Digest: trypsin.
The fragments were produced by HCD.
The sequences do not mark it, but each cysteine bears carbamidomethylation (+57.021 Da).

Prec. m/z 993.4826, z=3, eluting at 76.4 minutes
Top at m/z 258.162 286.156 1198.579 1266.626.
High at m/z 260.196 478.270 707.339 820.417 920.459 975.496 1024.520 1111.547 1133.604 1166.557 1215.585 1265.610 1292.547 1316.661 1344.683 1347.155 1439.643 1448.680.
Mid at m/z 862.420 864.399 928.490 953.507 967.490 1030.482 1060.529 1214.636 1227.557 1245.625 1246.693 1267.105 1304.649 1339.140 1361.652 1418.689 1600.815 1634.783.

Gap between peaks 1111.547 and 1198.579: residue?
They sit 87.032 apart, and that matches serine (S) (residue mass 87.032).

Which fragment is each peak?
a2 = 258.162, y2 = 260.196, b2 = 286.156, y4 = 478.270, y6 = 707.339, y7 = 820.417, b7 = 920.459, y8 = 967.490, y9 = 1024.520, y10 = 1111.547, y11 = 1198.579, y22 2+ = 1265.610, b11 = 1344.683, y23 2+ = 1347.155, y12 = 1361.652, y13 = 1448.680, y14 = 1634.783

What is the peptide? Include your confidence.
1) VWYTVDRPPVMWSYSSGFINDSMIK (99%)